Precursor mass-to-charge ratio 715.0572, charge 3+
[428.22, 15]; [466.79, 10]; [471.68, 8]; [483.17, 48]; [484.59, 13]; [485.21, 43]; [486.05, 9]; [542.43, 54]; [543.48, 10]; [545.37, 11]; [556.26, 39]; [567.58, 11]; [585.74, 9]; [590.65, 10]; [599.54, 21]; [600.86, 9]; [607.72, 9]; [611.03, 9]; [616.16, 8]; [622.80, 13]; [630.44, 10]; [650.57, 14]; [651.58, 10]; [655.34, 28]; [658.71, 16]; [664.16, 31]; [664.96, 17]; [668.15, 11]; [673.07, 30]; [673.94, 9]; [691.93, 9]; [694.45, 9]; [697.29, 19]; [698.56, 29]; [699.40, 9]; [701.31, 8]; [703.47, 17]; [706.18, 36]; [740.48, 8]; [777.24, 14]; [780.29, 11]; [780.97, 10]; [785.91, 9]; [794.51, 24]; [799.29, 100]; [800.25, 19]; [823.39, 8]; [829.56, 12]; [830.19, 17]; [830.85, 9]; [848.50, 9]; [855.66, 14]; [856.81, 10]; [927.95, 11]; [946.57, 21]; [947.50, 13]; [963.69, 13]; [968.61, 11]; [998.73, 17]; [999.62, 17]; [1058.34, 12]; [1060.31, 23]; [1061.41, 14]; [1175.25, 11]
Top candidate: GGRVLKEDIDNFSGVAPVAAK 0.99
Modified residues: none | Chemical formula: C94H155N27O30 | Monoisotopic mass: 2142.1433 Da | Share of listed intensity explained: 40% | Source protein: Dihydrolipoamide acetyltransferase component of pyruvate dehydrogenase complex (C8U37_101219, A0A2T5IRD0) | Residues: 252-272 | Species: Trichococcus patagoniensis | Neutral mass: 2142.150 Da | Order taken from the database: G1-L5, K6-D8, I9-D10, N11-F12, S13-G14, P17-A19, A20-K21
Interpreted peaks: {"y5": 485.21, "y6": 556.26, "y7": 655.34, "y9": 799.29, "y16++": 830.85, "b5": 483.17, "b8++": 428.22, "b10++": 542.43, "b12++": 673.07, "b15++": 794.51, "b19++": 963.69, "b18++ or y18-H2O++": 927.95, "y5 isotope": 486.05, "y9 isotope": 800.25}

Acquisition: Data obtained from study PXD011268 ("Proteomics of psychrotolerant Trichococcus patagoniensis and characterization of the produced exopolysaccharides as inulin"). Sample from Trichococcus patagoniensis. Experimental condition: strain: DSM 18806T; material: cells; treatment: growth at 30 °C; extract: French press lysate, in-gel tryptic digest; fraction: gel slice a. Proteins were subjected to digestion with trypsin. Mass spectrometer: LTQ Orbitrap. Fragmentation method: CID. Expect fragment mass errors of up to 0.5 m/z.